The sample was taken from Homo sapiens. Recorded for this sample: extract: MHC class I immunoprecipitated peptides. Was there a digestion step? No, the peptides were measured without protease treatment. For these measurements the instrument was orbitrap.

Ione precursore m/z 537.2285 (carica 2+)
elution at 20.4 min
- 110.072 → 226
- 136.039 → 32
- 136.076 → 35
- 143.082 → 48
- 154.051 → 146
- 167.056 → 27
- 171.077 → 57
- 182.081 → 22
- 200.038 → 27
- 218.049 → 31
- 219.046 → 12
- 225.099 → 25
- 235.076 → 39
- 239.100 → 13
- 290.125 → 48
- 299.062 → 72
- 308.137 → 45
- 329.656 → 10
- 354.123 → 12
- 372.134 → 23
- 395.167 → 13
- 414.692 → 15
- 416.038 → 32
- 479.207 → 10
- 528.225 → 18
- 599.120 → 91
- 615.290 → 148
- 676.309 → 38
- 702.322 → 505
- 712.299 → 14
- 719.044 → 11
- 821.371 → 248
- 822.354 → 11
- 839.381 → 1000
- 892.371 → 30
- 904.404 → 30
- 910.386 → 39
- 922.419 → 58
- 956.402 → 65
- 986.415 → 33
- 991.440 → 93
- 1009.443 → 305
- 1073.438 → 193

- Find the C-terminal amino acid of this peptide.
  That is tyrosine (Y).

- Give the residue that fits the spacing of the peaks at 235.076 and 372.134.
  The residue mass of histidine (H) is 137.059, which matches the gap of 137.058.

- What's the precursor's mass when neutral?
  1072.442 Da, i.e. (m/z − 1.00728) × 2.

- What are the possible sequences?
  SM[Oxidation]HSGRYGY [confident]

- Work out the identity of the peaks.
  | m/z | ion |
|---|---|
| 182.081 | y1 |
| 239.100 | y2 |
| 615.290 | y5 |
| 702.322 | y6 |
| 839.381 | y7 |
| 986.415 | y8 |
| 235.076 | b2 |
| 372.134 | b3 |
| 892.371 | b8 |
| 821.371 | y7-H2O |
| 822.354 | y7-NH3 |
| 922.419 | y8-CH4SO |
| 171.077 | b2-CH4SO |
| 308.137 | b3-CH4SO |
| 354.123 | b3-H2O |
| 395.167 | b4-CH4SO |
| 528.225 | p-H2O^2+ |
| 225.099 | HS internal |
| 110.072 | immonium H |
| 136.076 | immonium Y |

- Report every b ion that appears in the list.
  b2, b3 and b8.